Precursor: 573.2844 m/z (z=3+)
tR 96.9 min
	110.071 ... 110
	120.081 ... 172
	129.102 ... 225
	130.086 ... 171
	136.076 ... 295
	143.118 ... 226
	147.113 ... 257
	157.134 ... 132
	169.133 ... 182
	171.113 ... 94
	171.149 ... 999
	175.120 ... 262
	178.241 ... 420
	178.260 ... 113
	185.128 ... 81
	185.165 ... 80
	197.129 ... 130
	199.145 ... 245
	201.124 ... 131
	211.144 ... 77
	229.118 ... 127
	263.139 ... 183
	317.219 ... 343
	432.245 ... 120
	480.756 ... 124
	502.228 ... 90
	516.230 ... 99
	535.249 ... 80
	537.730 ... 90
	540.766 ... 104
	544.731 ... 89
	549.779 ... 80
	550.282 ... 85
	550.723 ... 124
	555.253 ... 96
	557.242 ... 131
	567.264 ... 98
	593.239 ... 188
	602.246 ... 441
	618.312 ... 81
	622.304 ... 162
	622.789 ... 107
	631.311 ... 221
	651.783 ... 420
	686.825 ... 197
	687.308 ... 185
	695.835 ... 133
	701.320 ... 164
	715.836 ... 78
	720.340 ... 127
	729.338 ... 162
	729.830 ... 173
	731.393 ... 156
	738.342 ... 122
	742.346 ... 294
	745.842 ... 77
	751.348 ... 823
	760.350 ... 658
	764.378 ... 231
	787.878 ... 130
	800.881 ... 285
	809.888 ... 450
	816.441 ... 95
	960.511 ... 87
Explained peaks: 120.081 -> immonium F | 129.102 -> y1-H2O | 130.086 -> y1-NH3 | 136.076 -> immonium Y | 143.118 -> int GL-CO | 147.113 -> y1 | 171.113 -> int GL | 171.149 -> a2 | 199.145 -> b2 | 201.124 -> int VE-CO | 229.118 -> int VE | 317.219 -> y3 | 549.779 -> y10++ | 550.282 -> y10++ M+1 | 622.304 -> y11-H2O++ | 631.311 -> y11++ | 686.825 -> y12-H2O++ | 695.835 -> y12++ | 751.348 -> y13-H2O++ | 760.350 -> y13++ | 800.881 -> y14-H2O++ | 809.888 -> y14++
Possible peptides: {"VVEEYPGLFLTDGLK with a calcium ion in place of two protons (+37.947 Da); the site is not settled": "good, 90%"}
Source protein: AAA+ ATPase domain-containing protein (Moth_0638, Q2RKS3); Neutral mass: 1716.831 Da

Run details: Sample origin: Moorella thermoacetica ATCC 39073. The sample: strain: ATCC 39073. The proteins underwent trypsin digestion. Instrument: Orbitrap Fusion Lumos; fragmentation: HCD.